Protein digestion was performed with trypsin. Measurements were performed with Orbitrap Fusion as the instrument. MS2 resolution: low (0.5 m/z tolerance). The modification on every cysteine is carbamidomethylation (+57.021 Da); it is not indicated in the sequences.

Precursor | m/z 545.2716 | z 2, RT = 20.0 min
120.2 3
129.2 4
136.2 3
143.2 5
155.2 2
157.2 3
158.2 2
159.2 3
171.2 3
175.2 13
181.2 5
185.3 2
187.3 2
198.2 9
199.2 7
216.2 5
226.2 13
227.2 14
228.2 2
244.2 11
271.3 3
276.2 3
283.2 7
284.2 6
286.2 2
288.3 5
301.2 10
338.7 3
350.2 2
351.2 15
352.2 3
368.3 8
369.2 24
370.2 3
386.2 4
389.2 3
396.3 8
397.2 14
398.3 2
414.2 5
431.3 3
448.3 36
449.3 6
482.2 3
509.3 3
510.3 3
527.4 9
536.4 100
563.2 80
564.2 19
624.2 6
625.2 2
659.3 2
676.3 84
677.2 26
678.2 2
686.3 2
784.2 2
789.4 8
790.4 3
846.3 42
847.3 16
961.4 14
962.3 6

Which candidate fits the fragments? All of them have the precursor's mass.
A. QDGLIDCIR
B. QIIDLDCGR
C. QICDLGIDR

Choose A, QDGLIDCIR.

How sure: 99%
Labelled peaks: y1 (175.2), y2 (288.3), y3 (448.3), y4 (563.2), y5 (676.3), y5 2+ (338.7), y6 (789.4), y7 (846.3), y8 (961.4), b2 (244.2), b3 (301.2), b4 (414.2), b5 (527.4), y1-H2O (157.2), y2-NH3 (271.3), y3-NH3 (431.3), y5-NH3 (659.3), b2-H2O (226.2), b2-NH3 (227.2), b3-H2O (283.2), b4-H2O (396.3), b4-NH3 (397.2), b5-H2O (509.3), b6-H2O (624.2), b7-H2O (784.2), a2 (216.2), p-H2O 2+ (536.4), b4-NH3 13C (398.3), y3 13C (449.3), y4 13C (564.2), y5 13C (677.2), y6 13C (790.4), y7 13C (847.3), y8 13C (962.3)